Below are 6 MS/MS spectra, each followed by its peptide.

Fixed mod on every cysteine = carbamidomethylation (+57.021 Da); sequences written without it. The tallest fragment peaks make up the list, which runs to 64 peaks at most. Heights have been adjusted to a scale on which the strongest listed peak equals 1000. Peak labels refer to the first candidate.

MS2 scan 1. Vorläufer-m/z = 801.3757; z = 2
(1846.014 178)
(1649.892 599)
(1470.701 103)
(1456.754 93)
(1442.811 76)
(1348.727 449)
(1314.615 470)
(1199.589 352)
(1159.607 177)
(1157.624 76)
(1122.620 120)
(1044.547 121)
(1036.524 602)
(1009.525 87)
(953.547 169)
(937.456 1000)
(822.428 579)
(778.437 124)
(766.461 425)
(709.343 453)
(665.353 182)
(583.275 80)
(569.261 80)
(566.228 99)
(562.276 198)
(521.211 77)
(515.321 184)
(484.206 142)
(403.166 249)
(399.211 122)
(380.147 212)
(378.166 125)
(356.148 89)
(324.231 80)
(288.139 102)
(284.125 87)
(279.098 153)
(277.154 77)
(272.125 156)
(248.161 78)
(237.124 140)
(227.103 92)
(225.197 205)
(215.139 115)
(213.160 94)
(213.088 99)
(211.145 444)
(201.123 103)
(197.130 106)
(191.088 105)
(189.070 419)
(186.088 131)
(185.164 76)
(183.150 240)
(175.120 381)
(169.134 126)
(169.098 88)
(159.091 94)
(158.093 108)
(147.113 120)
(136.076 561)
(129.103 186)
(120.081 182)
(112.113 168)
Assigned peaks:
175.12,y1+
399.21,y3+
562.28,y4+
709.34,y5+
822.43,y6+
937.46,y7+
1036.52,y8+
1199.59,y9+
1314.62,y10+
1470.70,y12+
189.07,b2+
288.14,b3+
403.17,b4+
566.23,b5+
158.09,y1-NH3+
272.13,int(GVD)
279.10,int(DY)
378.17,int(VDY)
120.08,immonium F
136.08,immonium Y
Proposed peptide: MGVDYVDIFYSHR
P(correct): 99%
Elemental formula: C73H104N18O21S
Intensity explained: 49%
Bonds covered: 11 of 12
Protein: L-glyceraldehyde 3-phosphate reductase (gpr2, A0ABY3Z027)

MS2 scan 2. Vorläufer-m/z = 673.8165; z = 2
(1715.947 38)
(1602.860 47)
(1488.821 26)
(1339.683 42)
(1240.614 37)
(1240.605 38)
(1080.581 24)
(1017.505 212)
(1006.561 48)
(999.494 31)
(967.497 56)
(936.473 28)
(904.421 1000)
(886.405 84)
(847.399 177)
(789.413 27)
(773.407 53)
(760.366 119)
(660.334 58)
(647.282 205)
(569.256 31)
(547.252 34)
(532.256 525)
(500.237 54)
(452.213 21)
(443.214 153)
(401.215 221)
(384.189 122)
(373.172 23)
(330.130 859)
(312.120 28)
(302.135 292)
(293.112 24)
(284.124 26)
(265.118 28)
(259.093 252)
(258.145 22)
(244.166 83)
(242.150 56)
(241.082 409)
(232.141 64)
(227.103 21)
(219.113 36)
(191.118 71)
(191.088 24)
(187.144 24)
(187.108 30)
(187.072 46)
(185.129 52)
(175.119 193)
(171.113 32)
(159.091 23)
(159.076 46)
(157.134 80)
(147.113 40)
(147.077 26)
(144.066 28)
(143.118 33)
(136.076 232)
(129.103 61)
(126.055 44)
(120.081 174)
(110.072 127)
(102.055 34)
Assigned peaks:
175.12,y1+
401.22,y3+
532.26,y4+
647.28,y5+
760.37,y6+
847.40,y7+
904.42,y8+
1017.51,y9+
144.07,b1+
259.09,b2+
330.13,b3+
443.21,b4+
500.24,b5+
384.19,y3-NH3+
886.41,y8-H2O+
999.49,y9-H2O+
241.08,b2-H2O+
312.12,b3-H2O+
569.26,b6-H2O+
302.14,a3+
143.12,int(LG-CO)
157.13,int(AL-CO)
159.08,int(DA-CO)
171.11,int(LG)
185.13,int(AL)
187.07,int(DA)
227.10,int(PE)
242.15,int(ALG)
258.15,int(LGS)
373.17,int(GSID)
102.06,immonium E
Proposed peptide: [+42.0106]-TDALGSIDMPER
P(correct): 99%
Elemental formula: C55H91N15O22S
Intensity explained: 76%
Bonds covered: 10 of 11
Protein: Protein translocase subunit SecE (secE, A0ABY3Z4G9)

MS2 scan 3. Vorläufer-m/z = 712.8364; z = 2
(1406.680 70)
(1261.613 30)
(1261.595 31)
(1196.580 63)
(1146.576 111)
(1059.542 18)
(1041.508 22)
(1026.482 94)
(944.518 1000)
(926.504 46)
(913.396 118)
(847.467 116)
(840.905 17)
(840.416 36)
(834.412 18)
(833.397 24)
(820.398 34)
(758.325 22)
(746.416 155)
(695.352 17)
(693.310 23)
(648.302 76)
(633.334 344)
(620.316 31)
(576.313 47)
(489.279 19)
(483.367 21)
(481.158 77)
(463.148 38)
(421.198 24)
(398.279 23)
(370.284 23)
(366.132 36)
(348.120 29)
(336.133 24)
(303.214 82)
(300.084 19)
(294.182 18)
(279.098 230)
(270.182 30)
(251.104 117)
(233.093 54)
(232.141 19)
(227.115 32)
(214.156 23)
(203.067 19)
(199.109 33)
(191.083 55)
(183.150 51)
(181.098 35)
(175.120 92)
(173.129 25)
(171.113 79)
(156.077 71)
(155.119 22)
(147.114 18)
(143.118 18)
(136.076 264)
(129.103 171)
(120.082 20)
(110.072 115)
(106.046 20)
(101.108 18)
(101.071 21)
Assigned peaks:
175.12,y1+
303.21,y2+
489.28,y4+
576.31,y5+
633.33,y6+
746.42,y7+
847.47,y8+
944.52,y9+
1059.54,y10+
1146.58,y11+
1261.60,y12+
279.10,b2+
366.13,b3+
481.16,b4+
926.50,y9-H2O+
348.12,b3-H2O+
463.15,b4-H2O+
251.10,a2+
143.12,int(LG-CO)
171.11,int(LG)
181.10,int(PT-H2O)
199.11,int(PT)
203.07,int(DS)
101.11,immonium K
136.08,immonium Y
Proposed peptide: YDSDPTLGSGEKR
P(correct): 99%
Elemental formula: C59H93N17O24
Intensity explained: 66%
Bonds covered: 11 of 12
Protein: DUF3558 domain-containing protein (SRIMR7_21605, A0ABY3Z5E9)

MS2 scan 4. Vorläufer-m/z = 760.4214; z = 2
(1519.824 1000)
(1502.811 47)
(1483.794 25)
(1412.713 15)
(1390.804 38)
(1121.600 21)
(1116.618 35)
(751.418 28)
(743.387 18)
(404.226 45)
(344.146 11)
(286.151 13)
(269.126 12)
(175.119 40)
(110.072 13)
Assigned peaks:
175.12,y1+
404.23,y4+
1121.60,y11+
1390.80,y13+
286.15,b2+
1116.62,b10+
269.13,b2-NH3+
751.42,prec-H2O++
110.07,immonium H
Proposed peptide: ERIPAVVHVDGTAR
P(correct): 90%
Elemental formula: C65H110N22O20
Intensity explained: 18%
Bonds covered: 5 of 13
Protein: Decarbamoylnovobiocin carbamoyltransferase (novN, A0ABY3YVV6)

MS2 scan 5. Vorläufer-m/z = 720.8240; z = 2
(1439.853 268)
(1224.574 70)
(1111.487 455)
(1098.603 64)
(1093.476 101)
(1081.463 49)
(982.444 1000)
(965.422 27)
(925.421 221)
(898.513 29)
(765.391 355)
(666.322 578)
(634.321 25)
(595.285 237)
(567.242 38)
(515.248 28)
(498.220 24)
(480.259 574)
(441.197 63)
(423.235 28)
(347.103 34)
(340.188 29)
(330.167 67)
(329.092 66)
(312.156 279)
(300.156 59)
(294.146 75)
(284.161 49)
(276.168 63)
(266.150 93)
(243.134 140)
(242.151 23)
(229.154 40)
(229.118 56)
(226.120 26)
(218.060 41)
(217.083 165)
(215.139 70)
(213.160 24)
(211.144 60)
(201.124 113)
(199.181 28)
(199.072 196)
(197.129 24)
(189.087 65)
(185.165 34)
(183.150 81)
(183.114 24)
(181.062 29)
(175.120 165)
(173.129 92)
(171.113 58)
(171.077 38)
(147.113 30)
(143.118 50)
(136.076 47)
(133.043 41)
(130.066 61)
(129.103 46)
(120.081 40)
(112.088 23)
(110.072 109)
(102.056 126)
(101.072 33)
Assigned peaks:
175.12,y1+
276.17,y2+
423.24,y3+
480.26,y4+
595.29,y5+
666.32,y6+
765.39,y7+
925.42,y8+
982.44,y9+
1111.49,y10+
1224.57,y11+
217.08,b2+
330.17,b3+
965.42,y9-NH3+
1093.48,y10-H2O+
199.07,b2-H2O+
312.16,b3-H2O+
441.20,b4-H2O+
498.22,b5-H2O+
102.06,a1+
189.09,a2+
143.12,int(VA-CO)
171.11,int(VA)
173.13,int(SL-CO)
183.11,int(SL-H2O)
201.12,int(SL)
215.14,int(LE-CO)
218.06,int(GC)
243.13,int(LE)
300.16,int(LEG)
329.09,int(EGC-H2O)
347.10,int(EGC)
112.09,immonium R-NH3
120.08,immonium F
133.04,immonium C(cam)
Proposed peptide: ESLEGCVADGFTR
P(correct): 99%
Elemental formula: C59H93N17O23S
Intensity explained: 79%
Bonds covered: 11 of 12
Protein: Anti-sigma factor antagonist (rsbV7, A0ABY3ZAB4)

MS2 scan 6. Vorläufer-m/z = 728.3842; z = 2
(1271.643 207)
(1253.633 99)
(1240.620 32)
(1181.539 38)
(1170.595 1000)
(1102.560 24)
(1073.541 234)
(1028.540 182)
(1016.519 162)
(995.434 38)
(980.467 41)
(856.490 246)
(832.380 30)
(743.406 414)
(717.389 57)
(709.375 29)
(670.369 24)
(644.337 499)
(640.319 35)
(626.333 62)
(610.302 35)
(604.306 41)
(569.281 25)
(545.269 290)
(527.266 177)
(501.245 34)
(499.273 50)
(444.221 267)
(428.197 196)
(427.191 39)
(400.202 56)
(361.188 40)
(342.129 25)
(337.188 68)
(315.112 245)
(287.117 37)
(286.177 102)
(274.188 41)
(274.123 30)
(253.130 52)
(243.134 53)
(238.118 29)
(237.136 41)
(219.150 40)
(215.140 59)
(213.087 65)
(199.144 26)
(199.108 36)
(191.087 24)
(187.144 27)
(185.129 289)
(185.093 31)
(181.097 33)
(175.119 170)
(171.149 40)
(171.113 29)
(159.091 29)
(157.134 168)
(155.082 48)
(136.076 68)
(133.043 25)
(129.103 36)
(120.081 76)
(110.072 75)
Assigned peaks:
175.12,y1+
444.22,y4+
545.27,y5+
644.34,y6+
743.41,y7+
856.49,y8+
1016.52,y9+
1073.54,y10+
1170.60,y11+
1271.64,y12+
185.13,b2+
286.18,b3+
427.19,y4-NH3+
1253.63,y12-H2O+
157.13,a2+
155.08,int(PG)
171.11,int(TP-CO)
171.15,int(VV-CO)
181.10,int(TP-H2O)
187.14,int(LT-CO)
199.11,int(TP)
199.14,int(VV)
215.14,int(LT)
274.12,int(CL)
315.11,int(PGC)
428.20,int(PGCL)
527.27,int(PGCLV)
626.33,int(PGCLVV)
133.04,immonium C(cam)
Proposed peptide: ALTPGCLVVTPGDR
P(correct): 99%
Elemental formula: C62H106N18O20S
Intensity explained: 77%
Bonds covered: 10 of 13
Protein: Phosphate acetyltransferase (pta, A0ABY3YY03)

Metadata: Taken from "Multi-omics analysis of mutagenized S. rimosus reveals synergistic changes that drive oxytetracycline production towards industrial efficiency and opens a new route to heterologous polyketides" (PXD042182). The sample is from Streptomyces rimosus subsp. rimosus. Digestion protease: trypsin. Mass spectrometer: Q Exactive HF. Fragments with a clear isotope pattern were recalculated as singly charged ions.